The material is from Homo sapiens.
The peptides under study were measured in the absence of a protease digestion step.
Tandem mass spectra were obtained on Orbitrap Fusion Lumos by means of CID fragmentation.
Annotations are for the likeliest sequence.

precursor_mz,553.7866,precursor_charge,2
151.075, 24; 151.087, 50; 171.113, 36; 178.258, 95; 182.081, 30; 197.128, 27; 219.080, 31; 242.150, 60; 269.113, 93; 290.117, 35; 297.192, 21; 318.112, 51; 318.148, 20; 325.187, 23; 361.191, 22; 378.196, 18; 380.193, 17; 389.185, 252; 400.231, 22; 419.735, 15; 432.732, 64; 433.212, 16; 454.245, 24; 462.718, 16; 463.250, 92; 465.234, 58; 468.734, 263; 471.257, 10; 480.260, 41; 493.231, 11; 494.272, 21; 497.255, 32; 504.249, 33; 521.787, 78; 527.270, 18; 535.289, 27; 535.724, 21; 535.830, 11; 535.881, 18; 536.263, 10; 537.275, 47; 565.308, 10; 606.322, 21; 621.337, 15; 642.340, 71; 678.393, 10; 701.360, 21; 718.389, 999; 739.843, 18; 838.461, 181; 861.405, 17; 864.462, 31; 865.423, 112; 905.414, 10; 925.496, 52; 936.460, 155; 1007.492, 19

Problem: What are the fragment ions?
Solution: 182.081: y1 +Y | 269.113: y2 +S | 465.234: y4 +PV | 621.337: y5 +R | 718.389: y6 +P | 865.423: y7 +M[Oxidation] | 433.212: y7^2+ | 936.460: y8 +A | 468.734: y8^2+ | 1007.492: y9 +A | 504.249: y9^2+ | 171.113: b2 +VA | 242.150: b3 +A | 389.185: b4 +M[Oxidation] | 642.340: b6 +PR | 838.461: b8 +PV | 419.735: b8^2+ | 925.496: b9 +S | 463.250: b9^2+ | 701.360: y6-NH3 | 325.187: b4-CH4SO | 361.191: b7-H2O^2+ | 454.245: b9-H2O^2+ | 521.787: parent-CH4SO^2+ | 197.128: int. PV | 219.080: int. AM[Oxidation] | 290.117: int. AAM[Oxidation]

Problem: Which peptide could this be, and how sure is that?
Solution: VAAM[Oxidation]PRPVSY - 99%

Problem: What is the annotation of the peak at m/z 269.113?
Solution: m/z 269.113 corresponds to y2, i.e. the last 2 residues (SY), charge 1+.